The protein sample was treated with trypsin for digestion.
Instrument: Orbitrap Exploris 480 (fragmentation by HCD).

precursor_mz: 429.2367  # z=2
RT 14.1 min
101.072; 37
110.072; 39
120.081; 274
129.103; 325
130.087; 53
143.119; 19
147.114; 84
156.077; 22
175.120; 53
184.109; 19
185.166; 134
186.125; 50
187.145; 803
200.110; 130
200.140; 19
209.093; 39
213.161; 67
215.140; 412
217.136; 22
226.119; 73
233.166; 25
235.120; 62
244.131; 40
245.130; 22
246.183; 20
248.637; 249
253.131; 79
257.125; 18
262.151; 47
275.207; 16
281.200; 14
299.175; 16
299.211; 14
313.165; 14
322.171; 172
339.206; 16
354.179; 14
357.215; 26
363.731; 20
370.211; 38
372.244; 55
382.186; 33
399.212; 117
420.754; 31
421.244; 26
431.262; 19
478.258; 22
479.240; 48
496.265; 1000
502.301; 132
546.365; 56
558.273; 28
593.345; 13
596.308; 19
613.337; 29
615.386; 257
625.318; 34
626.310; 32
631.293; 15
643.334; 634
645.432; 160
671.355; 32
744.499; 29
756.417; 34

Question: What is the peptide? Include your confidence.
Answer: TLFPHSR [confident, 99%]

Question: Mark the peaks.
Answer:
110.072	imm H
120.081	imm F
175.120	y1
187.145	a2
215.140	b2
217.136	int. FP-28
235.120	int. PH
245.130	int. FP
248.637	y4(2+)
262.151	y2
313.165	y5-18(2+)
322.171	y5(2+)
382.186	y3-17
399.212	y3
478.258	y4-18
479.240	y4-17
496.265	y4
625.318	y5-18
626.310	y5-17
643.334	y5
756.417	y6

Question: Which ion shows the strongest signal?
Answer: The peak at m/z 496.265 belongs to y4, i.e. the last 4 residues (PHSR), charge 1+.

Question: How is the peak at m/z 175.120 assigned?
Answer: Assignment for m/z 175.120: y1, i.e. the last residue (R), charge 1+.

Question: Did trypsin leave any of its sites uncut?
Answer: None present.

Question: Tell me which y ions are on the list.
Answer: y1, y2, y3, y4, y5 and y6.